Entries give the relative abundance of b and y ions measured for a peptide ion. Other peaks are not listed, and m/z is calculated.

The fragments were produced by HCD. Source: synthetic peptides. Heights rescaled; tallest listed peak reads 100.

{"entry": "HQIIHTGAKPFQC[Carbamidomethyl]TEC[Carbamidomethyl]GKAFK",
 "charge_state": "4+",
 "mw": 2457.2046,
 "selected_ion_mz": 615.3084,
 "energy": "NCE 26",
 "x": [147.11, 266.12, 294.18, 315.18, 355.69, 365.22, 365.70, 379.21, 492.29, 493.78, 506.93, 534.26, 540.61, 550.33, 610.63, 629.35, 656.31, 679.87, 698.67, 710.37, 722.35, 731.70, 736.84, 759.89, 771.37, 774.39, 839.41, 864.91, 874.93, 915.44, 940.46, 983.97, 1100.49],
 "i": [45, 56, 31, 100, 14, 28, 49, 31, 52, 38, 15, 13, 15, 15, 44, 18, 21, 17, 17, 45, 30, 43, 45, 16, 30, 74, 44, 58, 19, 90, 24, 14, 22],
 "ion": ["y1", "b2", "y2", "b5++", "y6++", "y3", "b6++", "b3", "b4", "b9++", "b13+++", "y13+++", "b14+++", "y5", "y16+++", "b5", "y17+++", "b12++", "b18+++", "y6", "b19+++", "y19+++", "y12++", "b13++", "b20+++", "y20+++", "y7", "y15++", "b15++", "y16++", "y8", "y17++", "y9"]}

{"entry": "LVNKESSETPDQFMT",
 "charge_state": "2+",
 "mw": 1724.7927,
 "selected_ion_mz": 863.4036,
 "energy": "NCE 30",
 "x": [120.07, 213.16, 251.11, 327.20, 398.17, 455.30, 494.75, 526.23, 584.34, 600.79, 641.26, 664.82, 671.37, 738.31, 839.36, 887.45, 988.49, 1200.57, 1328.63, 1475.70, 1513.65],
 "i": [8, 48, 51, 24, 11, 18, 6, 12, 34, 14, 2, 37, 34, 95, 29, 44, 100, 24, 35, 13, 7],
 "ion": ["y1", "b2", "y2", "b3", "y3", "b4", "b9++", "y4", "b5", "b11++", "y5", "b12++", "b6", "y6", "y7", "b8", "b9", "b11", "b12", "b13", "y13"]}

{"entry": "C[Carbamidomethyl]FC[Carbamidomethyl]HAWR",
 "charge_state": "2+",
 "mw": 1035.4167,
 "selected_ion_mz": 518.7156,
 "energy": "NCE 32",
 "x": [175.12, 285.15, 308.11, 361.20, 365.17, 432.24, 438.70, 468.14, 569.29, 729.32, 876.39],
 "i": [59, 18, 23, 26, 18, 46, 7, 9, 62, 100, 11],
 "ion": ["y1", "y4++", "b2", "y2", "y5++", "y3", "y6++", "b3", "y4", "y5", "y6"]}

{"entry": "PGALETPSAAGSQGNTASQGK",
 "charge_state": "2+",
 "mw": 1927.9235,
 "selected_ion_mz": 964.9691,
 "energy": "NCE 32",
 "x": [147.11, 155.08, 204.13, 226.12, 332.19, 339.20, 419.22, 468.25, 490.26, 569.29, 591.31, 680.83, 705.35, 731.35, 762.37, 824.41, 890.43, 895.45, 977.46, 1034.49, 1105.52, 1176.56, 1263.59, 1360.65, 1461.69, 1590.74],
 "i": [3, 14, 15, 70, 8, 30, 20, 39, 9, 33, 12, 7, 5, 2, 21, 5, 8, 7, 9, 28, 20, 12, 8, 100, 25, 9],
 "ion": ["y1", "b2", "y2", "b3", "y3", "b4", "y4", "b5", "y5", "b6", "y6", "y15++", "y7", "y16++", "y8", "b9", "y9", "b10", "y10", "y11", "y12", "y13", "y14", "y15", "y16", "y17"]}

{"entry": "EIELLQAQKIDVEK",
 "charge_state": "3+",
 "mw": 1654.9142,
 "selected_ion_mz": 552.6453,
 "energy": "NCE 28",
 "x": [147.11, 243.13, 276.16, 366.22, 372.18, 375.22, 465.77, 490.25, 529.80, 586.34, 603.33, 642.88, 707.40, 731.43, 763.94, 797.44, 859.49, 930.53, 1058.58],
 "i": [8, 16, 5, 2, 2, 9, 23, 7, 51, 100, 7, 67, 96, 7, 4, 1, 5, 14, 4],
 "ion": ["y1", "b2", "y2", "y6++", "b3", "y3", "y8++", "y4", "y9++", "y10++", "y5", "y11++", "y12++", "y6", "y13++", "b7", "y7", "y8", "y9"]}

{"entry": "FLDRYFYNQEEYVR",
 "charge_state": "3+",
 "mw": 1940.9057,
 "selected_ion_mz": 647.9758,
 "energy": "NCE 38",
 "x": [175.12, 261.16, 274.19, 376.19, 437.25, 532.29, 566.29, 695.34, 695.35, 783.87, 823.39, 841.38, 842.42, 897.93, 937.44, 1005.48, 1100.50, 1119.53],
 "i": [100, 11, 24, 4, 56, 25, 65, 68, 68, 6, 17, 13, 38, 6, 16, 20, 8, 11],
 "ion": ["y1", "b2", "y2", "b3", "y3", "b4", "y4", "y5", "b5", "y11++", "y6", "y12++", "b6", "y13++", "y7", "b7", "y8", "b8"]}

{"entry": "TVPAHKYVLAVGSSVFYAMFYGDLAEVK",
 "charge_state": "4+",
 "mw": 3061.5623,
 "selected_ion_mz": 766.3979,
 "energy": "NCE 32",
 "x": [147.11, 201.12, 246.18, 375.22, 446.26, 447.73, 521.27, 559.34, 590.35, 631.01, 662.37, 674.37, 705.89, 731.39, 755.42, 797.43, 828.96, 894.46, 910.49, 946.01, 1011.53, 1041.53, 1172.57, 1243.60],
 "i": [18, 39, 16, 15, 16, 8, 6, 19, 11, 5, 7, 24, 12, 100, 20, 11, 56, 94, 24, 24, 10, 56, 22, 17],
 "ion": ["y1", "b2", "y2", "y3", "y4", "y8++", "y9++", "y5", "b11++", "b18+++", "b13++", "y6", "b14++", "y7", "b15++", "b7", "b16++", "y8", "b17++", "b18++", "b19++", "y9", "y10", "y11"]}

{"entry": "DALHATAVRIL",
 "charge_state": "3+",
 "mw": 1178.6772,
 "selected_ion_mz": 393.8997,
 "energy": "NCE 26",
 "x": [132.10, 187.07, 219.11, 245.19, 250.68, 286.20, 300.16, 401.29, 437.21, 440.77, 468.26, 497.31, 500.36, 508.25, 524.80, 532.83, 571.39, 609.30, 672.44, 680.34, 743.48, 880.54],
 "i": [13, 27, 2, 3, 7, 3, 3, 65, 9, 84, 11, 52, 89, 8, 3, 20, 68, 9, 48, 4, 100, 3],
 "ion": ["y1", "b2", "b4++", "y2", "y4++", "y5++", "b3", "y3", "b4", "y8++", "b9++", "y9++", "y4", "b5", "b10++", "y10++", "y5", "b6", "y6", "b7", "y7", "y8"]}

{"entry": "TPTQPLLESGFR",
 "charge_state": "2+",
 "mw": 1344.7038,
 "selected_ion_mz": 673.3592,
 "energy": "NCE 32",
 "x": [175.12, 199.11, 300.16, 322.19, 379.21, 428.21, 459.76, 466.24, 523.79, 525.27, 574.31, 595.28, 622.84, 638.35, 708.37, 751.43, 821.45, 918.50, 1046.56, 1147.61, 1244.66],
 "i": [3, 13, 4, 1, 1, 11, 7, 9, 1, 1, 1, 8, 4, 1, 9, 1, 7, 100, 9, 13, 1],
 "ion": ["y1", "b2", "b3", "y2", "y3", "b4", "y8++", "y4", "y9++", "b5", "y10++", "y5", "y11++", "b6", "y6", "b7", "y7", "y8", "y9", "y10", "y11"]}

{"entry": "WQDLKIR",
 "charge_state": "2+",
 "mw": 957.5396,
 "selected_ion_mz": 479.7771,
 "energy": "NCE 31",
 "x": [175.12, 265.19, 288.20, 315.15, 322.71, 386.74, 416.30, 430.17, 529.38, 543.26, 644.41, 772.47],
 "i": [18, 2, 18, 9, 2, 6, 11, 5, 30, 1, 100, 51],
 "ion": ["y1", "y4++", "y2", "b2", "y5++", "y6++", "y3", "b3", "y4", "b4", "y5", "y6"]}

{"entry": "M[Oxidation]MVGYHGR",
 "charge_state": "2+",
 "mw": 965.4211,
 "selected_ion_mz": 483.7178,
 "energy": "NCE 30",
 "x": [175.12, 232.14, 266.63, 279.08, 295.15, 344.68, 369.20, 378.15, 410.20, 435.17, 532.26, 589.28, 688.35, 819.39],
 "i": [6, 10, 1, 29, 5, 12, 17, 25, 4, 1, 10, 100, 72, 14],
 "ion": ["y1", "y2", "y4++", "b2", "y5++", "y6++", "y3", "b3", "y7++", "b4", "y4", "y5", "y6", "y7"]}

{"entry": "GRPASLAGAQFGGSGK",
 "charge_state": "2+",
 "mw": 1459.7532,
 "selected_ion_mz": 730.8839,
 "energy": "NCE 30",
 "x": [147.11, 204.13, 214.13, 291.17, 348.19, 405.21, 552.28, 653.37, 702.37, 710.39, 781.43, 879.43, 909.49, 1056.56, 1113.58, 1170.60, 1247.64],
 "i": [31, 66, 89, 33, 27, 77, 58, 19, 31, 22, 26, 19, 100, 22, 27, 20, 75],
 "ion": ["y1", "y2", "b2", "y3", "y4", "y5", "y6", "b7", "y15++", "b8", "b9", "y10", "b10", "b11", "b12", "b13", "y14"]}

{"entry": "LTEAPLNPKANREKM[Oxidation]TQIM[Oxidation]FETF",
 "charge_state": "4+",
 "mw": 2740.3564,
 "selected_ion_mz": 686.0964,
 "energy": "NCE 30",
 "x": [166.09, 215.14, 267.13, 344.18, 396.18, 415.22, 512.27, 604.32, 647.01, 684.70, 733.71, 776.39, 800.07, 825.75, 843.08, 855.45, 876.76, 970.01, 1001.99, 1059.01, 1164.08, 1173.60],
 "i": [68, 75, 100, 12, 4, 9, 3, 4, 4, 5, 7, 22, 8, 6, 10, 4, 8, 12, 15, 4, 11, 4],
 "ion": ["y1", "b2", "y2", "b3", "y3", "b4", "b5", "b16+++", "b17+++", "b18+++", "b19+++", "y19+++", "y20+++", "b21+++", "y21+++", "b15++", "y22+++", "b17++", "y16++", "y17++", "y19++", "b20++"]}